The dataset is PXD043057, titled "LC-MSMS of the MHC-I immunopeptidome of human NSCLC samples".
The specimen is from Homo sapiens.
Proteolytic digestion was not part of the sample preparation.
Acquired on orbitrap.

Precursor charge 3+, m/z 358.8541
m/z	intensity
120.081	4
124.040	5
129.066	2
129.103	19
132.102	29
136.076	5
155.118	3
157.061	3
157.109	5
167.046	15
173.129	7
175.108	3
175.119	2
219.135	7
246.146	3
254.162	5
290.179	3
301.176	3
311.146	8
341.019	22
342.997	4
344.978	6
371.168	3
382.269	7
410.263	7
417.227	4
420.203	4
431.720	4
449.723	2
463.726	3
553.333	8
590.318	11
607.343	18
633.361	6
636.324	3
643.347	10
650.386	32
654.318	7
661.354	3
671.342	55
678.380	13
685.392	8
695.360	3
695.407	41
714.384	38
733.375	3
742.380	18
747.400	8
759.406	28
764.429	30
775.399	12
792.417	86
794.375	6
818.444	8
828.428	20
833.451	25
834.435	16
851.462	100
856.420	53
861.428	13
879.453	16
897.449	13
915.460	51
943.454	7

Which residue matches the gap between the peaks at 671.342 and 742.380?
They sit 71.038 apart, and that matches alanine (A) (residue mass 71.037).

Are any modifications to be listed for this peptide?
Yes, the peptide bears oxidation on M4.

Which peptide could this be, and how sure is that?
{"RPRM[+15.9949]NANSL": "99%"}

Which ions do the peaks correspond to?
- 132.10: y1
- 219.14: y2
- 254.16: b2
- 382.27: a3
- 410.26: b3
- 420.20: b7-17^2+
- 607.34: b5-64
- 643.35: a5
- 654.32: b5-17
- 671.34: b5
- 678.38: b6-64
- 714.38: a6
- 742.38: b6
- 828.43: a7
- 856.42: b7
- 879.45: b8-64
- 915.46: a8
- 943.45: b8